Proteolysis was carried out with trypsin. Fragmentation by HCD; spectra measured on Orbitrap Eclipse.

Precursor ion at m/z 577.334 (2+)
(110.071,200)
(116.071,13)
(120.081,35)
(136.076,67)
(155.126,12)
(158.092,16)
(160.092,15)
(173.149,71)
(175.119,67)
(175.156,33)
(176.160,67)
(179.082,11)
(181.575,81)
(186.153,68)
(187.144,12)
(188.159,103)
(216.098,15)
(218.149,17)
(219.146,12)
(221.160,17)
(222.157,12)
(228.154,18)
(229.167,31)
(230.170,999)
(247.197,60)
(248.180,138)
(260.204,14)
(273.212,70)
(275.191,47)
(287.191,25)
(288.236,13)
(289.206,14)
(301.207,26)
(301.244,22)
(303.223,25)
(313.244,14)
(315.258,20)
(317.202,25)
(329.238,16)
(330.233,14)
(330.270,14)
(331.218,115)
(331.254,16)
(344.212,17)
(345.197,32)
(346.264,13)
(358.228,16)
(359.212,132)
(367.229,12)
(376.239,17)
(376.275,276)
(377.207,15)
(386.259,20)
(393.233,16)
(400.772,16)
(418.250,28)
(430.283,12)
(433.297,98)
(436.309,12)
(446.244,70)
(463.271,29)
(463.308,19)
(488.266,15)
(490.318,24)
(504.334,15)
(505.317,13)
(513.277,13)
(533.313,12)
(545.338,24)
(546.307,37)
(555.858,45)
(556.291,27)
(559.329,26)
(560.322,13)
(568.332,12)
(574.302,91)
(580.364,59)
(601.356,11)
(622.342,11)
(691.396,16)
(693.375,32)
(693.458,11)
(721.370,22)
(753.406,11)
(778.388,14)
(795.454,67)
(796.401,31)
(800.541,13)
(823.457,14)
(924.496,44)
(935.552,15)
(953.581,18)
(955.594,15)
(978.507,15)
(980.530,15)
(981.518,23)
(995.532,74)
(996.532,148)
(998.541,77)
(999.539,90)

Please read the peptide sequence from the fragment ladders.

In neutral form, the 2+ precursor at m/z 577.334 has a mass of 1152.653 Da.

y fragments, read from the C-terminus, starting with one water and one proton (19.018):
y1 376.275: +357.257 = K(+229.16)
y2 433.297: +57.022 = G
y3 504.334: +71.037 = A
y(n) 795.454: +291.120 = possibly Q + Y (order not shown)
Between the last y ion and the whole peptide (MH+): 358.21 = E with the terminal +229.16

b series read N-terminus first; origin at a proton (1.007):
b1 359.212: +358.205 = E with the terminal +229.16
b2 446.244: +87.032 = S
b(n) 721.370: +275.126 = possibly F + Q (order not shown)
b(n) 778.388: +57.018 = G
MH+ - H2O - last b ion: 357.26 = K(+229.16)

Joining the ladders at b 446.244 and y 504.334: 204.09 = possibly F + G (order not shown)

Combined: [TMT6plex]-ES<204.09>AGK[TMT6plex]. These steps give only the mass of each gap.

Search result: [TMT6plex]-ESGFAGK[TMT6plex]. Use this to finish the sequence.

Gap 204.09 -> GF (204.090)
Peptide mass: 1152.654 Da (calculated).

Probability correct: 0.95
Ion assignments:
| m/z | ion |
|---|---|
| 120.08 | Imm-F |
| 230.17 | whole tag |
| 331.22 | a1 |
| 359.21 | b1 |
| 376.28 | y1 |
| 418.25 | a2 |
| 433.30 | y2 |
| 446.24 | b2 |
| 504.33 | y3 |
| 568.33 | precursor-H2O^2+ |
| 691.40 | y5-NH3 |
| 693.38 | a5 |
| 721.37 | b5 |
| 778.39 | b6 |
| 795.45 | y6 |